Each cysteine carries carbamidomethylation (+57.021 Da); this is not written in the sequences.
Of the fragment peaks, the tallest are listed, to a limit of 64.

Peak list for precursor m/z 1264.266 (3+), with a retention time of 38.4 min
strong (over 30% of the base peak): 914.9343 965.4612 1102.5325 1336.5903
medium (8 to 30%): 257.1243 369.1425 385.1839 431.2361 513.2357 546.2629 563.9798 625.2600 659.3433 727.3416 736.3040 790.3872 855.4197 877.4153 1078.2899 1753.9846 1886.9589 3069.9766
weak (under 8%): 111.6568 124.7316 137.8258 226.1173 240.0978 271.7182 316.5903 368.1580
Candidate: (pyro)-QEQQQQQQQQAAAVAAAATPQAQSSQPQSMLDQQR
ID confidence: fairly high, 90%
Close rivals: n/a
Mods: cyclisation to pyroglutamate on the N-terminus
Monoisotopic mass: 3789.7725 Da
Share of listed intensity explained: 73%
Backbone bonds with an ion: 11 of 34
Source protein: Bromodomain-containing protein 4 (BRD4, O60885)
Residues: 1291-1325
Precursor neutral mass: 3789.776 Da
Order taken from the database: Q1-Q3, Q6-A11, A12-A18, P20-Q26, P27-Q28, Q33-R35
Fragment matches: 1102.5325 = y9, 914.9343 = y16^2+, 965.4612 = y17^2+, 1336.5903 = b11, 659.3433 = y5, 431.2361 = y3, 625.2600 = b5, 385.1839 = QQQ internal, 877.4153 = y7, 257.1243 = QQ internal, 369.1425 = b3, 546.2629 = y4, 790.3872 = y6, 226.1173 = PQ internal

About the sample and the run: The sample derives from Homo sapiens. The proteins had been digested by trypsin. Method used for fragmentation: HCD.